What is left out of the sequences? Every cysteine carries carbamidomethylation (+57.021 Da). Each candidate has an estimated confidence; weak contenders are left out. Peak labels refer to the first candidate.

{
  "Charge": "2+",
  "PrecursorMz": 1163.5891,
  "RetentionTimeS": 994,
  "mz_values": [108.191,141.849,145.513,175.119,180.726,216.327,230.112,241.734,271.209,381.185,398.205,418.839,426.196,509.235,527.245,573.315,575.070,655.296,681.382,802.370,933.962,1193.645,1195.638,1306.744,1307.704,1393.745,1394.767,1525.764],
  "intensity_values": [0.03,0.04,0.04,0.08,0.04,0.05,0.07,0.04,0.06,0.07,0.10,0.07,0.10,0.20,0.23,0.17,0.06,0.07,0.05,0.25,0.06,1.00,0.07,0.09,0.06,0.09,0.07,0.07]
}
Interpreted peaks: 175.119 = y1, 573.315 = y5, 1193.645 = y11, 1393.745 = y13, 426.196 = b4, 527.245 = b5, 655.296 = b6, 802.370 = b7, 509.235 = b5-H2O, 398.205 = a4, 230.112 = internal TQ
Interpretation: (pyro)-QNSLTQFMSIPSSVIHPAMVR
Certainty: 0.90
Modifications: cyclisation to pyroglutamate on the N-terminus; Error: +1.2 ppm; Matched intensity: 71%; Cleavages seen: 8 of 20; Residues whose order the peaks leave open: Q1-L4, S9-I10, P11-H16, P17-V20

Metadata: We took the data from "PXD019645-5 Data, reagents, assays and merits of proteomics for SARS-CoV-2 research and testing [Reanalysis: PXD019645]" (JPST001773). The digesting enzyme was trypsin. The experiment used Orbitrap Fusion Lumos as its mass spectrometer.